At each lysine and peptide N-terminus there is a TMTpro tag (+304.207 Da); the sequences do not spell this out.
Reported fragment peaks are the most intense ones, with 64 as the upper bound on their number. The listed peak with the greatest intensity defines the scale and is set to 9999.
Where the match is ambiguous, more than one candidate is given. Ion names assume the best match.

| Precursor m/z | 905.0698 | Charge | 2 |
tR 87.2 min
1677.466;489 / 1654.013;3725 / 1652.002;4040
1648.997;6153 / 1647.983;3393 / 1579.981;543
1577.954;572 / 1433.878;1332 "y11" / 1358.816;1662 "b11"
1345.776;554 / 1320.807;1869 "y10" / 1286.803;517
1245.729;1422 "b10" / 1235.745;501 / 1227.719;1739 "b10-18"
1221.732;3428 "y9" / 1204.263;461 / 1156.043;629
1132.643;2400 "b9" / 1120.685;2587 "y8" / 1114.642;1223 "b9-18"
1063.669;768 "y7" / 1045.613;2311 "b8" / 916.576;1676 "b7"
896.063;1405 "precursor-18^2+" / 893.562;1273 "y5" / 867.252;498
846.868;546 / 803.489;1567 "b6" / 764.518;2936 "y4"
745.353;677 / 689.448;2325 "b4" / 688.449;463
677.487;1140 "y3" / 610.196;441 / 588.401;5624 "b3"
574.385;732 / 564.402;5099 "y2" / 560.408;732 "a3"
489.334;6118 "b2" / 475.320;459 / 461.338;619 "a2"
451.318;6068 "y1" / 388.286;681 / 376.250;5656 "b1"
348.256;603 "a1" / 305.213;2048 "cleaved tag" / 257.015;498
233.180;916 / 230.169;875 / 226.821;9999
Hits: {"ALVTGGLESILK": "more likely than not", "ALVTGGLESLLK": "less likely"}
Measured neutral mass: 1808.125 Da

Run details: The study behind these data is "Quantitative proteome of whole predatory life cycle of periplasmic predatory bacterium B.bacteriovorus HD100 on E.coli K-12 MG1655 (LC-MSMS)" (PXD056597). organism=Bdellovibrio bacteriovorus HD100. Experimental condition: strain: HD100 and K-12 MG1655; material: cell pellet; genotype: wild type; medium: Ca/HEPES buffer. The digest was prepared with trypsin. Instrument = Orbitrap Fusion Lumos.